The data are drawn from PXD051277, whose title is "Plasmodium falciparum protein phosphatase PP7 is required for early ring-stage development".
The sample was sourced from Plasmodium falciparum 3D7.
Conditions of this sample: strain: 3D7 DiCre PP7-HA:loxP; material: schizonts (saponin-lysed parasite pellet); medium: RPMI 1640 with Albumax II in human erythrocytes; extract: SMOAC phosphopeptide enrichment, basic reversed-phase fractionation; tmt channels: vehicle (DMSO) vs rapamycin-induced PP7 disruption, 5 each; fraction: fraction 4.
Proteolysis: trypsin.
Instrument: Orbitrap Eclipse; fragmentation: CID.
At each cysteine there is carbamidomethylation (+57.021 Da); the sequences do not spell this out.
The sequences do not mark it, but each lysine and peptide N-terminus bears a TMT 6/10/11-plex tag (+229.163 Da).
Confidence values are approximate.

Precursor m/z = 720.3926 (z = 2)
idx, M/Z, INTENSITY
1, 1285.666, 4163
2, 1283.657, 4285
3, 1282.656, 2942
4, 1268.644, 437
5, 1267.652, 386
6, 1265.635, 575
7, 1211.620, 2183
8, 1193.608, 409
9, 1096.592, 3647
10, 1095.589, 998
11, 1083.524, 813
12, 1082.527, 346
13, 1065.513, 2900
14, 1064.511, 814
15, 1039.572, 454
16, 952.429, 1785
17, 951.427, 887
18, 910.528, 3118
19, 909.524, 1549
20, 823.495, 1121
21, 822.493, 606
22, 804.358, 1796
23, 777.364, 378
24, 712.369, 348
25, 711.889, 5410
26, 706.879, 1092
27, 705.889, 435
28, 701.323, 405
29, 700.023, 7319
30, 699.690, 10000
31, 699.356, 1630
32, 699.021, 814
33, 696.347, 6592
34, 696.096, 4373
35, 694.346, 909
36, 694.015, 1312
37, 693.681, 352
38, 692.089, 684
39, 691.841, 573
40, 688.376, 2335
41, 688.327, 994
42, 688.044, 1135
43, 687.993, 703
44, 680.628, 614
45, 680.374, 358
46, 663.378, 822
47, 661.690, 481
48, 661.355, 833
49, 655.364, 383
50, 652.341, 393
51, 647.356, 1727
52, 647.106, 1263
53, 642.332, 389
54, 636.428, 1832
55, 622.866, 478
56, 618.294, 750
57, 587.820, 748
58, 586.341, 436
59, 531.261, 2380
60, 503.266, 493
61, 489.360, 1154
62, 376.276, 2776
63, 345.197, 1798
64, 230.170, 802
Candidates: {"DGESGEFLK": "almost certain, 99%"}
Modified residues: only the fixed ones; Chemical formula: C58[13C]8H104N12[15N]2O21; Monoisotopic mass: 1438.7710 Da; Error: -0.2 ppm; Cleavages seen: 6 of 8; Protein match: High molecular weight rhoptry protein 3 (RhopH3, Q8I395); Organism: Plasmodium falciparum; Measured neutral mass: 1438.771 Da; Residues whose order the peaks leave open: G2-E3, G5-E6
Labelled peaks: 230.17: tag ion, 345.20: b1, 376.28: y1, 489.36: y2, 503.27: a3, 531.26: b3, 618.29: b4, 636.43: y3, 804.36: b6, 822.49: y5, 909.52: y6, 951.43: b7, 1064.51: b8, 1095.59: y8